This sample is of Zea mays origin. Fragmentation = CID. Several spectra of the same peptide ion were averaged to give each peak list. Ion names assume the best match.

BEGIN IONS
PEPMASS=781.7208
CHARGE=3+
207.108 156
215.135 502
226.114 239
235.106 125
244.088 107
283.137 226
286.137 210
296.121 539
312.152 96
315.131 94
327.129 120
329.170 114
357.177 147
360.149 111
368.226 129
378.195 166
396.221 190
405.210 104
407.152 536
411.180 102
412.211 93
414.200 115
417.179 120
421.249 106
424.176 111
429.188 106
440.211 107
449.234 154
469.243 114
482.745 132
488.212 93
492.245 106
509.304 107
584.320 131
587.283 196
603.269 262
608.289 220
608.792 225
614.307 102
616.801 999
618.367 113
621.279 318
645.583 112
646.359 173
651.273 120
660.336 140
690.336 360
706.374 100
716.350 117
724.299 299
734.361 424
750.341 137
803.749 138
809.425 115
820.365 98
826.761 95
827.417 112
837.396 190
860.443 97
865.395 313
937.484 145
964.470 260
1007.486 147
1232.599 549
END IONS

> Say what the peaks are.
296.121,y2 +YN
424.176,y3 +Q
724.299,y5 +HY
837.396,y6 +L
1007.486,y8 +GL
1232.599,y10 +PQ
616.801,y10++
690.336,y11++ +F
215.135,b2 +TL
378.195,b3 +Y
449.234,b4 +A
621.279,b6 +GD
734.361,b7 +I
865.395,b8 +M
964.470,b9 +V
407.152,y3-NH3
820.365,y6-NH3
608.289,y10-NH3++
603.269,b6-H2O
716.350,b7-H2O
706.374,a7
207.108,internal-YA-CO
226.114,internal-PQ
235.106,internal-YA
244.088,internal-AGD
283.137,internal-PQG
286.137,internal-GDI
357.177,internal-AGDI
360.149,internal-DIM
396.221,internal-PQGL
405.210,internal-LYAG
417.179,internal-GDIM
421.249,internal-GLLH
429.188,internal-HYQ
509.304,internal-PQGLL
646.359,internal-PQGLLH
608.792,y10-NH3++ isotope

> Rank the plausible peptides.
TLYAGDIMVFPQGLLHYQYN
Confidence in the match: near certain, 99%

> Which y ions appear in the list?
y2, y3, y5, y6, y8, y10 and y11.